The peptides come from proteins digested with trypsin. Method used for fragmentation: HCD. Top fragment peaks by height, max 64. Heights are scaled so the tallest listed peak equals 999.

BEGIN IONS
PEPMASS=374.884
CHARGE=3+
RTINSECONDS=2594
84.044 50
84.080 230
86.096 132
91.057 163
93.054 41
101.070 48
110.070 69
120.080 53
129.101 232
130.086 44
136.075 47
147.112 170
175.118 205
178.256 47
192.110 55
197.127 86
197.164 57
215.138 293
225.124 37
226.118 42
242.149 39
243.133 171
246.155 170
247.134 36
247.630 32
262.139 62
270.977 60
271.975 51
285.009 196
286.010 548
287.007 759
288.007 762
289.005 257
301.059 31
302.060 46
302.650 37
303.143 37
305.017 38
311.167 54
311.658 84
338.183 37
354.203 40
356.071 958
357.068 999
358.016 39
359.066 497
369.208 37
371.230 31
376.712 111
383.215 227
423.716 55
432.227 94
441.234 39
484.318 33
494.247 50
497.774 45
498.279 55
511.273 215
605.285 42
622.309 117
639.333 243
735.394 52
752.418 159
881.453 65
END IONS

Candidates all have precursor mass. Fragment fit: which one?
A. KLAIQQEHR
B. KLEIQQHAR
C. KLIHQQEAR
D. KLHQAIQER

The answer is B, KLEIQQHAR. In terms of matched b and y ions, the counts are 4 for A, 13 for B, 5 for C and 5 for D.

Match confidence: 0.99
What each peak is: 175.118 (y1) | 246.155 (y2) | 383.215 (y3) | 192.110 (y3^2) | 511.273 (y4) | 639.333 (y5) | 752.418 (y6) | 376.712 (y6^2) | 881.453 (y7) | 441.234 (y7^2) | 497.774 (y8^2) | 371.230 (b3) | 484.318 (b4) | 494.247 (y4-NH3) | 247.630 (y4-NH3^2) | 622.309 (y5-NH3) | 311.658 (y5-NH3^2) | 735.394 (y6-NH3) | 432.227 (y7-H2O^2) | 354.203 (b3-NH3) | 369.208 (precursor-NH3^3) | 84.044 (imm E-H2O) | 84.080 (imm K-NH3) | 86.096 (imm L/I) | 101.070 (imm Q) | 110.070 (imm H) | 498.279 (y8^2 iso1)